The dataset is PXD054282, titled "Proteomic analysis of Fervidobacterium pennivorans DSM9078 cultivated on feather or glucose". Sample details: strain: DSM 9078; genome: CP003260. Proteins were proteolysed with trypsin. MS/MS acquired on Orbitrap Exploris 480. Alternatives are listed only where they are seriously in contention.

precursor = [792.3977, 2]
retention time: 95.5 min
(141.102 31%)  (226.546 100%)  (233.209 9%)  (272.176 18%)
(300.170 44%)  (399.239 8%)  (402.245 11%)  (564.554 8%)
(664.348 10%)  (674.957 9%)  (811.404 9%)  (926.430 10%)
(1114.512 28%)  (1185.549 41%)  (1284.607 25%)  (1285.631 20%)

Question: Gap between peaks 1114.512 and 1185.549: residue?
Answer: Delta = 71.037; match: alanine (A) (residue mass 71.037).

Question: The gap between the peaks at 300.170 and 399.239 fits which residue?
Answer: That is a gap of 99.069, so it matches valine (V) (residue mass 99.068).

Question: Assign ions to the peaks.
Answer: 272.176 a2, 300.170 b2, 399.239 b3, 402.245 y3, 664.348 y5, 811.404 y6, 926.430 y7, 1114.512 y9, 1185.549 y10, 1284.607 y11

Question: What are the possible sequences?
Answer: LWVASTDFFDNIR [99%]

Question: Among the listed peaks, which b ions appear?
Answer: b2 and b3.